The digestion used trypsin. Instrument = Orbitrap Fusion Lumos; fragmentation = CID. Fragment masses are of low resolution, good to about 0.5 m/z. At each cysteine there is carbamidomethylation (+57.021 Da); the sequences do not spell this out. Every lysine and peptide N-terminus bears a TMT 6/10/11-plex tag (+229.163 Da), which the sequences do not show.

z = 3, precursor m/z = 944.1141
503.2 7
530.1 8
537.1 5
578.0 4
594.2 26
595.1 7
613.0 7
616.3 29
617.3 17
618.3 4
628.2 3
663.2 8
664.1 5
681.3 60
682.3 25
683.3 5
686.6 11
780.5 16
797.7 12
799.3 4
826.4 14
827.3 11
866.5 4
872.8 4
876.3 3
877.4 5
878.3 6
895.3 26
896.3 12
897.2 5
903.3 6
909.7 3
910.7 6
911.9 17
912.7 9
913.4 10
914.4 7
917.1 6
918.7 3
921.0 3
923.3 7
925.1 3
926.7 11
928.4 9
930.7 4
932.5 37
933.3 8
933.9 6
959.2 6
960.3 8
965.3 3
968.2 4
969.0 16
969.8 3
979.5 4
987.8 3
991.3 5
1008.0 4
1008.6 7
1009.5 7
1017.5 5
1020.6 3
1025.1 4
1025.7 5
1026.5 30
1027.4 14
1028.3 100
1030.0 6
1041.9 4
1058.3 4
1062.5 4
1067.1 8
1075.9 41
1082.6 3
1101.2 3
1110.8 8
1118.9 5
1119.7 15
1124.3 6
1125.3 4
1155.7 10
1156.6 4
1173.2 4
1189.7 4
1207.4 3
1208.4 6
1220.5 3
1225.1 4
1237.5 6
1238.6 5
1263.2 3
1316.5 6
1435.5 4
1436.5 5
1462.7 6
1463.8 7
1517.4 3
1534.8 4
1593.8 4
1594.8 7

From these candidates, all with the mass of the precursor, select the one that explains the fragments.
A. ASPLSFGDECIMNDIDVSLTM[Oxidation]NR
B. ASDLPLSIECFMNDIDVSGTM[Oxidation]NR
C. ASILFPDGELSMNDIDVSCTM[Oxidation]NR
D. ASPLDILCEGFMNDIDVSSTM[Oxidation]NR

B = ASDLPLSIECFMNDIDVSGTM[Oxidation]NR.

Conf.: 0.99
Matched peaks:
537.1,y(4)
594.2,y(5)
681.3,y(6)
780.5,y(7)
895.3,y(8)
1237.5,y(11)
503.2,b(3)
616.3,b(4)
826.4,b(6)
913.4,b(7)
1462.7,b(11)
1593.8,b(12)
797.7,b(12)^2+
911.9,b(14)^2+
1075.9,b(17)^2+
663.2,y(6)-H2O
1026.5,b(8) or b(16)^2+
1155.7,b(9) or y(20)-H2O^2+
595.1,y(5) M+1
682.3,y(6) M+1
896.3,y(8) M+1
914.4,b(7) M+1
1238.6,y(11) M+1